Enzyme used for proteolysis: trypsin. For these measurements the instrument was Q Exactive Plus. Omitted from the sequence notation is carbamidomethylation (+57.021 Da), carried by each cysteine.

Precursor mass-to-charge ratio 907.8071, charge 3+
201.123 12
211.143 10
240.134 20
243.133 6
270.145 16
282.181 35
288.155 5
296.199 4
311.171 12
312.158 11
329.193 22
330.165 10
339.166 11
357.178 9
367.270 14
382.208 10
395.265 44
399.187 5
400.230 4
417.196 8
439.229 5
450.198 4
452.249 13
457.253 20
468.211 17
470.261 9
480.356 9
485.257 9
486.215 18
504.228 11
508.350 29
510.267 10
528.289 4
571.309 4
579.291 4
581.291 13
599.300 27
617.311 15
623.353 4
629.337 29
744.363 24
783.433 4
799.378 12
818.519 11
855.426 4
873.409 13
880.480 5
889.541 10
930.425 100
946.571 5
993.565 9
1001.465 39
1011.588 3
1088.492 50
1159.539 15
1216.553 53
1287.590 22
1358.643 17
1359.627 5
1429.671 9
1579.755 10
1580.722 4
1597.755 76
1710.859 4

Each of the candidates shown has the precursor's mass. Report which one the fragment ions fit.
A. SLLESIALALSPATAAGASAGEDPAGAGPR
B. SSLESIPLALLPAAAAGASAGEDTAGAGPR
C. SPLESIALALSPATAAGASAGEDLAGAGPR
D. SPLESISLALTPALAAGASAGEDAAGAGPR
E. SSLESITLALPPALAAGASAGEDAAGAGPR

Choice B (SSLESIPLALLPAAAAGASAGEDTAGAGPR). Matched fragment ions of the b and y series: 6 for A, 23 for B, 4 for C, 6 for D and 8 for E.

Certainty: 99%
Annotation: 329.193 (y3), 400.230 (y4), 457.253 (y5), 528.289 (y6), 629.337 (y7), 744.363 (y8), 873.409 (y9), 930.425 (y10), 1001.465 (y11), 1088.492 (y12), 1159.539 (y13), 1216.553 (y14), 1287.590 (y15), 1358.643 (y16), 1429.671 (y17), 1597.755 (y19), 799.378 (y19²⁺), 1710.859 (y20), 288.155 (b3), 417.196 (b4), 504.228 (b5), 617.311 (b6), 1011.588 (b10), 1579.755 (y19-H2O), 1580.722 (y19-NH3), 270.145 (b3-H2O), 399.187 (b4-H2O), 486.215 (b5-H2O), 599.300 (b6-H2O), 880.480 (b9-H2O), 993.565 (b10-H2O), 201.123 (internal SL), 211.143 (internal IP), 240.134 (internal PAA), 243.133 (internal LE), 282.181 (internal PLA), 311.171 (internal PAAA), 312.158 (internal SLE-H2O), 330.165 (internal SLE), 382.208 (internal PAAAA), 395.265 (internal IPLA), 439.229 (internal PAAAAG), 508.350 (internal PLALL)